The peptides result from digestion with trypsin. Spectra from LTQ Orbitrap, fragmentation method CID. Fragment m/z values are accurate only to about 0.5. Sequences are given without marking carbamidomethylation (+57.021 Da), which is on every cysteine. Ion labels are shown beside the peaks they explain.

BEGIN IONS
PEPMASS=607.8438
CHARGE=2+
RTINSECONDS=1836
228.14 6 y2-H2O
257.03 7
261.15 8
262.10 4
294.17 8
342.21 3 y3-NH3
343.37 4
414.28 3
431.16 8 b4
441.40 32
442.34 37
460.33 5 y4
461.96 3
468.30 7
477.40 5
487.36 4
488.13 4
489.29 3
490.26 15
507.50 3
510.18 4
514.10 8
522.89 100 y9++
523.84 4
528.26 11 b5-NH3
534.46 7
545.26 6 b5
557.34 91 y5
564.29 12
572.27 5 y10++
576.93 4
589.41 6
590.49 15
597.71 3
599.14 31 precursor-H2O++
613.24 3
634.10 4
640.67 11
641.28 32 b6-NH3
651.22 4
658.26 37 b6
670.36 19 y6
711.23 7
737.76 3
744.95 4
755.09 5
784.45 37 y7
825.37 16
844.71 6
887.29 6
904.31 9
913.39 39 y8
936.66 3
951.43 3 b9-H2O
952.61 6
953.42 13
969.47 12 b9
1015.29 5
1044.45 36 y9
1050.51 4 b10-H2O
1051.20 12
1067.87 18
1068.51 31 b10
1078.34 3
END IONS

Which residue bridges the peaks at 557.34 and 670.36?
The separation is 113.02, consistent with leucine or isoleucine (L/I) at residue mass 113.08.

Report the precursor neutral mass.
Applying (m/z − 1.00728) × 2 yields 1213.673 Da.

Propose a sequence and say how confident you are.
{"AVMENIPTLVK": "99%"}